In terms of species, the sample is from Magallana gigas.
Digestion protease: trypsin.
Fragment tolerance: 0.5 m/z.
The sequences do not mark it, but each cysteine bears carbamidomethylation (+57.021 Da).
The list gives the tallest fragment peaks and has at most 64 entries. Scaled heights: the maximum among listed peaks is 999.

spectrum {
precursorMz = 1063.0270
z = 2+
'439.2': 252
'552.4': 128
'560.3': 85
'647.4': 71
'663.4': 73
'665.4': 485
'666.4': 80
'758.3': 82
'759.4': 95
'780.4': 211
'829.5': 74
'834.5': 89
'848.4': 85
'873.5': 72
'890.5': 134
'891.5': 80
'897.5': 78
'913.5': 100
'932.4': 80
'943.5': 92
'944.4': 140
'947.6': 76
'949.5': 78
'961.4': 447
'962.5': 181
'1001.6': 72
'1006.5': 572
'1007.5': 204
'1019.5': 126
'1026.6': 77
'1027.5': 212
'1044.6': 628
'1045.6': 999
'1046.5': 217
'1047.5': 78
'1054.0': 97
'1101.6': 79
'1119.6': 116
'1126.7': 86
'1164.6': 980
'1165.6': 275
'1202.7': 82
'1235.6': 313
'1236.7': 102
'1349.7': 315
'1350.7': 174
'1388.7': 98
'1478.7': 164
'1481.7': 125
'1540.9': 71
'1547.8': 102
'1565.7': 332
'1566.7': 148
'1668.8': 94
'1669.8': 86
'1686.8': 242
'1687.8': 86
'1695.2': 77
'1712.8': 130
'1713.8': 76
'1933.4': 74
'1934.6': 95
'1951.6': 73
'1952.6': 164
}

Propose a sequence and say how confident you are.
#1 AIDIFSENATGPEDLLTYR - 99%

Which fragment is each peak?
439.2	y3
552.4	y4
560.3	b5
665.4	y5
666.4	y5 M+1
758.3	b7-H2O
780.4	y6
873.5	b8-NH3
890.5	b8
891.5	b8 M+1
913.5	y16++
943.5	b9-H2O
944.4	b9-NH3
961.4	b9
962.5	b9 M+1
1006.5	y8
1007.5	y8 M+1
1027.5	y18++
1045.6	b10-NH3 or y9-H2O
1054.0	parent-H2O++
1101.6	b11-H2O
1119.6	b11
1164.6	y10
1165.6	y10 M+1
1235.6	y11
1236.7	y11 M+1
1349.7	y12
1350.7	y12 M+1
1478.7	y13
1565.7	y14
1566.7	y14 M+1
1668.8	b16-H2O
1686.8	b16
1687.8	b16 M+1
1712.8	y15
1713.8	y15 M+1

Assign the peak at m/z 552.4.
The peak at m/z 552.4 is assigned to y4, which represents the last 4 residues (LTYR), charge 1+.

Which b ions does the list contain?
b5, b8, b9, b11 and b16.

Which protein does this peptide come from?
Uncharacterized protein (CGI_10003224, K1QJH7), residues 481 to 499 (other genes whose proteins hold it: 9).

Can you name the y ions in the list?
y3, y4, y5, y6, y8, y10, y11, y12, y13, y14, y15, y16 and y18.